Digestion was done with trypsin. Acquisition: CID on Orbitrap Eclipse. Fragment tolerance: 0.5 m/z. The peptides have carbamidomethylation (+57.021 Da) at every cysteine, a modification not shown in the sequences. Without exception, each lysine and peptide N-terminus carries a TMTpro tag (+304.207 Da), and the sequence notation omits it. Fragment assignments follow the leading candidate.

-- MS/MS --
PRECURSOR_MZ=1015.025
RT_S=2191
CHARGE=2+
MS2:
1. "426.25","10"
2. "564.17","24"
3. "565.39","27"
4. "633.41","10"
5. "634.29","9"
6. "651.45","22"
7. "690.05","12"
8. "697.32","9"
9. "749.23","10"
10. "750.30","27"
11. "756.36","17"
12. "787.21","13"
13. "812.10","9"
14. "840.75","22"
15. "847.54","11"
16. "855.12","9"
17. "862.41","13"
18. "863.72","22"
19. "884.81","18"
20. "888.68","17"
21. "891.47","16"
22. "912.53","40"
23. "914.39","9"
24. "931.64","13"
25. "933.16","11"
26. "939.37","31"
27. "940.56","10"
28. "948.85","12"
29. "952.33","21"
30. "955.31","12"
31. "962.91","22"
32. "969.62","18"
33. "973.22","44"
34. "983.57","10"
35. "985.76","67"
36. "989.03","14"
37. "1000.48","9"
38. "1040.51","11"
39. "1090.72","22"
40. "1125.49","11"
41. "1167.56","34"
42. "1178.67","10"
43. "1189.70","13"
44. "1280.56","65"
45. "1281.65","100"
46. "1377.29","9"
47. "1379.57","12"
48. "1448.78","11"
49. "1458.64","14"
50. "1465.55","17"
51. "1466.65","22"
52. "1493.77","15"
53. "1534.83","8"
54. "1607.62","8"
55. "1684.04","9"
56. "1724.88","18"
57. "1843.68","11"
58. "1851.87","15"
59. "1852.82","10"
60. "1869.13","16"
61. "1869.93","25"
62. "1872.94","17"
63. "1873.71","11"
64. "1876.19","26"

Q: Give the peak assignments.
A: b2 = 564.17, y2 = 565.39, b3-H2O = 633.41, b3 = 651.45, y9++ = 690.05, y4 = 749.23, y5 = 863.72, b5 = 939.37, b5 isotope = 940.56, y7 = 1090.72, b8 = 1280.56, y10-NH3 = 1448.78, y10 = 1465.55

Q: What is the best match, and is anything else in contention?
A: CVSCQNLNPSNK - 99%

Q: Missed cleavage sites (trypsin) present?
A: None present.